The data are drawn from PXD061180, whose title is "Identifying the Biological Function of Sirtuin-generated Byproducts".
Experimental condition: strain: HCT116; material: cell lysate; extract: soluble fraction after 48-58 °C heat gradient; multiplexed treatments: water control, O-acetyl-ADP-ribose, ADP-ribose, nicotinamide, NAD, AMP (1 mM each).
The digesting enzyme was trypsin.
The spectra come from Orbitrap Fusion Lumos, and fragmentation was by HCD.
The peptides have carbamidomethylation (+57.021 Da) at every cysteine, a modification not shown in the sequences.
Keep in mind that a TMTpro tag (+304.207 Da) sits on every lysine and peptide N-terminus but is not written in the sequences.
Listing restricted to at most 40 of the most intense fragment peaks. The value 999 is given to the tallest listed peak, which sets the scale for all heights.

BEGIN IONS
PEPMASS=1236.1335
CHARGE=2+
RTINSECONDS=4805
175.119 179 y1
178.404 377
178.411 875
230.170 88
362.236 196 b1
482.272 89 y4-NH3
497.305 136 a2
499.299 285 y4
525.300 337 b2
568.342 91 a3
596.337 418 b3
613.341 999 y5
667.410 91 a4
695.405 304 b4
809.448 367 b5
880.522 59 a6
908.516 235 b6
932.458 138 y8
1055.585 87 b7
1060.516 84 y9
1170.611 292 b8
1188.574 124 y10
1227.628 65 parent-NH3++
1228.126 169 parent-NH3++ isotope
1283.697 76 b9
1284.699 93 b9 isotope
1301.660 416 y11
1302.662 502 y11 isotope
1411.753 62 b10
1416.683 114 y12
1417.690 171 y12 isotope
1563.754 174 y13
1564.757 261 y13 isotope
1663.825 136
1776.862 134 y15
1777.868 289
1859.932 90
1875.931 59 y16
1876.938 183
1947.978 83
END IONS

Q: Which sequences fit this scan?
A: GYAVNVFDIQQGFDNPQVR
Posterior probability: 99%

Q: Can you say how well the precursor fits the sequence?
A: With a calculated m/z of 1236.1356, the error comes to -1.7 ppm.

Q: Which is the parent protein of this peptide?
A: Sterol-4-alpha-carboxylate 3-dehydrogenase, decarboxylating (NSDHL, Q15738), residues 61 to 79.

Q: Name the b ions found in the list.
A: b1, b2, b3, b4, b5, b6, b7, b8, b9 and b10.